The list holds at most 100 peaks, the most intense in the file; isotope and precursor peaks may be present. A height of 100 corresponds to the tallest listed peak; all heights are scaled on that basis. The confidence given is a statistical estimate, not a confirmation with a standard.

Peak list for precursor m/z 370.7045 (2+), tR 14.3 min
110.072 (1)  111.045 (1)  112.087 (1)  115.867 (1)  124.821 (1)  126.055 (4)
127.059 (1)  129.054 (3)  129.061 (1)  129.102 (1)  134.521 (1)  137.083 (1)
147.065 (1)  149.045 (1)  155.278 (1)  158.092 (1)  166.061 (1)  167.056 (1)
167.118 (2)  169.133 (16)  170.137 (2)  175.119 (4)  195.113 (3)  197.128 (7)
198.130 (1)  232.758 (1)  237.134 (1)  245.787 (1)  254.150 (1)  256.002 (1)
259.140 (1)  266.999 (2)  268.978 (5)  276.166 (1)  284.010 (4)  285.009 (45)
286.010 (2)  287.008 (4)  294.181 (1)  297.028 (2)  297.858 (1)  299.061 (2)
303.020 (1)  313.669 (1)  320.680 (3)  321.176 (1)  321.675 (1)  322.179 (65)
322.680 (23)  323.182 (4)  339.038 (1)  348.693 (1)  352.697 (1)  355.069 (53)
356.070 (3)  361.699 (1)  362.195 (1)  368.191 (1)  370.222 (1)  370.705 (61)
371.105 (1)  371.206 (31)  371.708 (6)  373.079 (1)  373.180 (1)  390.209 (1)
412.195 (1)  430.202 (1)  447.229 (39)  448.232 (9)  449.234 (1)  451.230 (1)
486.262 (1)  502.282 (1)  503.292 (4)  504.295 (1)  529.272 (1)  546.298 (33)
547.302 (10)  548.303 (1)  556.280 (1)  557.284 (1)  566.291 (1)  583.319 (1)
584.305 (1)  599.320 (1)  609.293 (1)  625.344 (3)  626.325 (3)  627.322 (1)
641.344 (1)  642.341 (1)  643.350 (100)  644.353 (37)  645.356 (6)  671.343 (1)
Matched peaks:
- 175.119: y1+
- 276.166: y2+
- 390.209: y3+
- 447.229: y4+
- 546.298: y5+
- 643.350: y6+
- 322.179: y6++
- 195.113: b2+
- 294.181: b3+
- 566.291: b6+
- 158.092: y1-NH3+
- 259.140: y2-NH3+
- 373.180: y3-NH3+
- 430.202: y4-NH3+
- 529.272: y5-NH3+
- 625.344: y6-H2O+
- 626.325: y6-NH3+
- 313.669: y6-NH3++
- 167.118: a2+
- 361.699: precursor-H2O++
- 362.195: precursor-NH3++
- 370.705: precursor++
- 169.133: int PV-CO
- 197.128: int PV
- 254.150: int PVG
- 368.191: int PVGN
- 112.087: imm. R-NH3
- 170.137: int PV-CO 13C
- 198.130: int PV 13C
- 322.680: y6++ 13C
- 323.182: y6++ 13C2
- 371.206: precursor++ 13C
- 371.708: precursor++ 13C2
- 448.232: y4+ 13C
- 449.234: y4+ 13C2
- 547.302: y5+ 13C
- 548.303: y5+ 13C2
- 627.322: y6-NH3+ 13C
- 644.353: y6+ 13C
- 645.356: y6+ 13C2
Interpretation: PPVGNTR, probability 99%
Theoretical neutral mass: 739.3977 Da; Mass error: -4.4 ppm; Bond coverage: 6 of 6; Protein match: Serine/threonine-protein phosphatase 6 regulatory subunit 3 (PPP6R3, Q5H9R7); Protein positions: 338-344; Residues the ladder does not order: none

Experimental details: The sample is from Homo sapiens. The peptide ions were fragmented by HCD.